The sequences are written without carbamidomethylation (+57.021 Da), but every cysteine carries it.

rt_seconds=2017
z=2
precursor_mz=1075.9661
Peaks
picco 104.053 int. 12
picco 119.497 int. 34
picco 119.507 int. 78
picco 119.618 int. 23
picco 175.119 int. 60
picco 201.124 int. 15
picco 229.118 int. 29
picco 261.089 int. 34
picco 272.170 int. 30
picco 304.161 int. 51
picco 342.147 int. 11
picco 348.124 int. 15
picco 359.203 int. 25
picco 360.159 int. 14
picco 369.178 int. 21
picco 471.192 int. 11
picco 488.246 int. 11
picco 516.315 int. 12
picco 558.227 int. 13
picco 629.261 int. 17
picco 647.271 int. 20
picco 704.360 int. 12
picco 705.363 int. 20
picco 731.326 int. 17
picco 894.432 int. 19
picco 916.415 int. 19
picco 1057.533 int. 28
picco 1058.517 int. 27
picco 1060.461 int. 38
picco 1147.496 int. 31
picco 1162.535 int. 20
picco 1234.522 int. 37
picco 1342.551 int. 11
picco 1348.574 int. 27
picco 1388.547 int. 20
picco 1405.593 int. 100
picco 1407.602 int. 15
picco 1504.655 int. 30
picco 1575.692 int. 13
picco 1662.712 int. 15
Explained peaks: 104.053 imm M, 175.119 y1, 201.124 a2, 229.118 b2, 261.089 int ME, 272.170 y2, 342.147 b3-H2O, 348.124 int MES, 359.203 y3, 360.159 b3, 471.192 b4-H2O, 488.246 y4, 558.227 b5-H2O, 629.261 b6-H2O, 647.271 b6, 731.326 y6, 916.415 y8, 1060.461 y10, 1147.496 y11, 1234.522 y12, 1348.574 y13, 1388.547 y14-NH3, 1405.593 y14, 1504.655 y15, 1575.692 y16, 1662.712 y17
Matches: {"EVMESAVGNSSGSGQNEESPR": 0.99}
Chemical formula: C83H135N27O38S
Error: -0.3 ppm
Explained intensity: 64%
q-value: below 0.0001
Taxon: Homo sapiens

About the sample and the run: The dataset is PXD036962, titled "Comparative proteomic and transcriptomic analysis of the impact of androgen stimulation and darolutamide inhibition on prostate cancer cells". Organism(s): Homo sapiens. Conditions of this sample: strain: VCaP; material: prostate cancer cell line. Enzyme used for proteolysis: trypsin. Tandem mass spectra were obtained on Q Exactive Plus by means of HCD fragmentation.